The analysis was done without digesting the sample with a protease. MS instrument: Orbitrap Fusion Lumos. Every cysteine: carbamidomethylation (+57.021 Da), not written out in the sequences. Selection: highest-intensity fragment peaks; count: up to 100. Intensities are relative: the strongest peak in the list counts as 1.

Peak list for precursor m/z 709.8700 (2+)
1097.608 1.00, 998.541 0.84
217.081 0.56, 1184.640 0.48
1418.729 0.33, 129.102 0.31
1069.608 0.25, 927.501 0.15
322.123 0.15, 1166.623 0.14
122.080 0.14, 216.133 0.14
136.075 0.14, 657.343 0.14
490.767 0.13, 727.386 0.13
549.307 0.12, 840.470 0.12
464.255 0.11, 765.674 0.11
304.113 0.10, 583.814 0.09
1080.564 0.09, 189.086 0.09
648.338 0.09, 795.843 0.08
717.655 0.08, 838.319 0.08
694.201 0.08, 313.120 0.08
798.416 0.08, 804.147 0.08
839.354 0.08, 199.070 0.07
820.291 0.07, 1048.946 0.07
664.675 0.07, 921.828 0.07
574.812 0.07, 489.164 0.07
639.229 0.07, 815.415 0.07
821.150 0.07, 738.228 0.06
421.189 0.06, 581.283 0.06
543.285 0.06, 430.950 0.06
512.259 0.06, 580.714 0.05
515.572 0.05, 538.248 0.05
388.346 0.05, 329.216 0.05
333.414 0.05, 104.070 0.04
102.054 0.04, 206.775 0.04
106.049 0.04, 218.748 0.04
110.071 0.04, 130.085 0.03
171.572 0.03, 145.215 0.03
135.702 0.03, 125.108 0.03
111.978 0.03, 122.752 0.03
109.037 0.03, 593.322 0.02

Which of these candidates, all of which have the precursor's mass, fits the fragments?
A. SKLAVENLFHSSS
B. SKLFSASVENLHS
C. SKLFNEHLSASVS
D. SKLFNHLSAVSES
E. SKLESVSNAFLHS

Pick D, SKLFNHLSAVSES.

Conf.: very strong, 99%
Marked peaks: 102.054: imm(E), 106.049: y(1), 110.071: imm(H), 216.133: b(2), 217.081: y(2)-H2O, 304.113: y(3)-H2O, 322.123: y(3), 329.216: b(3), 421.189: y(4), 464.255: b(8)²⁺, 490.767: b(9)-H2O²⁺, 512.259: internal LFNH, 549.307: b(10)²⁺, 583.814: b(11)-H2O²⁺, 648.338: b(12)-H2O²⁺, 657.343: b(12)²⁺, 727.386: b(6), 840.470: b(7), 927.501: b(8), 998.541: b(9), 1069.608: a(10), 1097.608: b(10), 1166.623: b(11)-H2O, 1184.640: b(11), 1418.729: precursor